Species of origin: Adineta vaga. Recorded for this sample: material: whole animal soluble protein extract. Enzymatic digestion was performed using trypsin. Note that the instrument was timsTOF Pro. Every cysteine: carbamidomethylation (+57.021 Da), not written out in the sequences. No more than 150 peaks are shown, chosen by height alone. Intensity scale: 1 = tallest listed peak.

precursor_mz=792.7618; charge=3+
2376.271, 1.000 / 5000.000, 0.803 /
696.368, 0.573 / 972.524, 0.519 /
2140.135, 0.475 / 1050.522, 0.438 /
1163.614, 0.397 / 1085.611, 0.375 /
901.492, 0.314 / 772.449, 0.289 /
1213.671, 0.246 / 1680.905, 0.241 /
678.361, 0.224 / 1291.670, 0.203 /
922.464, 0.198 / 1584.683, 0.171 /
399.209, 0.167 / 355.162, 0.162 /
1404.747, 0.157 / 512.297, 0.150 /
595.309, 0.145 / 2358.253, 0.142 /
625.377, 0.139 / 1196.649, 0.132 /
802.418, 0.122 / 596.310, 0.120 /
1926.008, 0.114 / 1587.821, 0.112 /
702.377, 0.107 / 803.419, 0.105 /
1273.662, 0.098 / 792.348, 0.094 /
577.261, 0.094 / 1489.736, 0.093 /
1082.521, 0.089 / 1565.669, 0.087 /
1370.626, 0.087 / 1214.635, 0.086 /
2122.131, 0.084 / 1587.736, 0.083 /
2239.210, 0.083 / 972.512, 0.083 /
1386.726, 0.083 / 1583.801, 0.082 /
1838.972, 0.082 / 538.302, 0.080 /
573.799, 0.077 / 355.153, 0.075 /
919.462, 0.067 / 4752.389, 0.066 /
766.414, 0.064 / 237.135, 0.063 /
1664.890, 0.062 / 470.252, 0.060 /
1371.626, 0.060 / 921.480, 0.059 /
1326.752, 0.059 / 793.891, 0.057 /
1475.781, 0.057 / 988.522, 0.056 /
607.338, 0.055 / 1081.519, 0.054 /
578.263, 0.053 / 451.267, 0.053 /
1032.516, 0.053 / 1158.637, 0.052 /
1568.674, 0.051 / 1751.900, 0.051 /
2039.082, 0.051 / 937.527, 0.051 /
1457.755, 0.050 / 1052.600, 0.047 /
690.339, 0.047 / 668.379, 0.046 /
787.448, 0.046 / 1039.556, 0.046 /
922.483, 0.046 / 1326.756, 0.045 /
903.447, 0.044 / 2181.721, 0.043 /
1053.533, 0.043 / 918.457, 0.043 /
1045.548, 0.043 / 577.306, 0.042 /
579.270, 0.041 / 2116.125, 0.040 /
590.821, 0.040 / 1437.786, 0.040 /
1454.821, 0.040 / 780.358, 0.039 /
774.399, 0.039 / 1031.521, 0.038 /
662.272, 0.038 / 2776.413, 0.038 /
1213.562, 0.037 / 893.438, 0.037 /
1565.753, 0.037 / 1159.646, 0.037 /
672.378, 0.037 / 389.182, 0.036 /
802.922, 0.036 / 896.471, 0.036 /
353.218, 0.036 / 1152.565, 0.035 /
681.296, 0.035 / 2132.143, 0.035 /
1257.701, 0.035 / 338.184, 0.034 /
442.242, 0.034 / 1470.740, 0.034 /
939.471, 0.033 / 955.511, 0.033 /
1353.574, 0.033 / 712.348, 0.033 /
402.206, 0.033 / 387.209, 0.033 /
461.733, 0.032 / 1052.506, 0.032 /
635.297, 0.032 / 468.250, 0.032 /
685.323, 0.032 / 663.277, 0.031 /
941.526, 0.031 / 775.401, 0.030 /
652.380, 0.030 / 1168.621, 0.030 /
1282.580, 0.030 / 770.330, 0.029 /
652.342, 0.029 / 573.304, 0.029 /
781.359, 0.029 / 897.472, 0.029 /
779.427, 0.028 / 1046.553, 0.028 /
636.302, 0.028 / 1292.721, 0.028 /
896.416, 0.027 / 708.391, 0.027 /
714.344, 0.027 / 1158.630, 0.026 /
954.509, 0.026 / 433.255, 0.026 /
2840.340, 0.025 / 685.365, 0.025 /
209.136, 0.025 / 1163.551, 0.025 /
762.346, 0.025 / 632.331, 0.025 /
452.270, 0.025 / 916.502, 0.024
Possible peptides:
  HVTISGTPEQIQLAEFLIHSR	99%
Chemical formula: C106H170N30O32; Calculated mass: 2375.2597 Da; Mass error: +1.6 ppm; Explained intensity: 58%; Bonds covered: 16 of 20; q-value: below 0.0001; Order not shown by the fragments: G6-T7, P8-E9, H19-R21
Fragment ions: 2376.27 = p, 696.37 = b7, 972.52 = y8, 2140.14 = y19, 1050.52 = b10, 1163.61 = b11, 1085.61 = y9, 901.49 = y7, 772.45 = y6, 1213.67 = y10, 1680.91 = y14, 678.36 = b7-H2O, 1291.67 = b12, 922.46 = b9, 399.21 = y3, 355.16 = PEQ internal, 1404.75 = b13, 512.30 = y4, 625.38 = y5, 1196.65 = y10-NH3, 1926.01 = y17, 1587.82 = b15-NH3, 1273.66 = b12-H2O, 2122.13 = y19-H2O, 2239.21 = y20, 1386.73 = b13-H2O, 1838.97 = y16, 538.30 = b5, 573.80 = b11-NH3^2, 237.14 = b2, 1326.75 = y11, 1475.78 = b14, 607.34 = y10^2, 451.27 = b4, 1032.52 = b10-H2O, 1751.90 = b16, 2039.08 = y18, 577.31 = b6-H2O, 1437.79 = y12-NH3, 1454.82 = y12, 338.18 = b3, 442.24 = y7-H2O^2, 955.51 = y8-NH3, 461.73 = b9^2, 573.30 = b11-H2O^2, 954.51 = y8-H2O, 433.26 = b4-H2O, 452.27 = b4 13C